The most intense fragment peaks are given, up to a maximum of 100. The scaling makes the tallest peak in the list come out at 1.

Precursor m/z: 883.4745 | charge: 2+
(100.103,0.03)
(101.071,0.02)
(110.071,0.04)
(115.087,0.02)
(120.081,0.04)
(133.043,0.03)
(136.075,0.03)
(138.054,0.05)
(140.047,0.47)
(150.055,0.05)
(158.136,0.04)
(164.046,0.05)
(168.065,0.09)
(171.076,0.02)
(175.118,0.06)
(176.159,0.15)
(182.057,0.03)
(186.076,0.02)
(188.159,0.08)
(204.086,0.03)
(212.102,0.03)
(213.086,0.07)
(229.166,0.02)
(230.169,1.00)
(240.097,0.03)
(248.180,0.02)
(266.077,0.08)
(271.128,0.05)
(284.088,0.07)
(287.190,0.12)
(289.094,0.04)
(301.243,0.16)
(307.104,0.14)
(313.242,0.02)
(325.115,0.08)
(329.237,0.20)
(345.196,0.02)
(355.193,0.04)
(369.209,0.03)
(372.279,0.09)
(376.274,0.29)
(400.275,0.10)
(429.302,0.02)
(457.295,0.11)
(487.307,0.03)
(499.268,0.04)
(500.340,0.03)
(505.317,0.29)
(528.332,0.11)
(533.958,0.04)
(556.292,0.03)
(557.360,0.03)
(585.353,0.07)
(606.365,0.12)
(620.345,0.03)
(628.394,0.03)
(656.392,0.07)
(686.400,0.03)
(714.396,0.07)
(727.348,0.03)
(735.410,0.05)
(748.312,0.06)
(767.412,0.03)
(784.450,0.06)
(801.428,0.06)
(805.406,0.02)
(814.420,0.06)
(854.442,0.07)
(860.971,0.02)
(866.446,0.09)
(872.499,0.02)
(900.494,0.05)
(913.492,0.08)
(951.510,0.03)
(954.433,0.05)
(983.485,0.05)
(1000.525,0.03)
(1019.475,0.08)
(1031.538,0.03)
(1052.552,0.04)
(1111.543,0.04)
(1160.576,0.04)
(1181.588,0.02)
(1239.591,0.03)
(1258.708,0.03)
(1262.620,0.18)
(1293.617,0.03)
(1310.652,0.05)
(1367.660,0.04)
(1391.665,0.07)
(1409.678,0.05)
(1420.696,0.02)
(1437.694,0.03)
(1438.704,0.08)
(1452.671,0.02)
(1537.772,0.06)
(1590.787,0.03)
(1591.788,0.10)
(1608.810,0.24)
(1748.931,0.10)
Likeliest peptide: [TMT6plex]-VQQESVMETEK[TMT6plex]
P(correct): 99%
Other candidates: none
Theoretical neutral mass: 1764.9333 Da
Matched intensity: 39%
Backbone bonds with an ion: 10 of 10
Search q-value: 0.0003
Protein: Uncharacterized protein (NEMVEDRAFT_v1g210639, A7SDL4)
Residues: 26-36
Organism: Nematostella vectensis
Measured neutral mass: 1764.934 Da
Assigned peaks: 101.071 (immonium Q), 230.169 (tag ion), 301.243 (a1), 329.237 (b1), 376.274 (y1), 429.302 (a2), 457.295 (b2), 487.307 (y2-H2O), 505.317 (y2), 557.360 (a3), 585.353 (b3), 606.365 (y3), 686.400 (a4), 714.396 (b4), 735.410 (y4), 801.428 (b5), 866.446 (y5), 872.499 (a6), 900.494 (b6), 1031.538 (b7), 1052.552 (y7), 1160.576 (b8), 1181.588 (y8), 1437.694 (y10)

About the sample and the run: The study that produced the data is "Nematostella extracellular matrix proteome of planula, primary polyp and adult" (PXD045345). Taxonomy: Nematostella vectensis. Sample conditions: material: decellularized mesoglea (extracellular matrix). Digested with trypsin. Measurements were performed with Q Exactive as the instrument.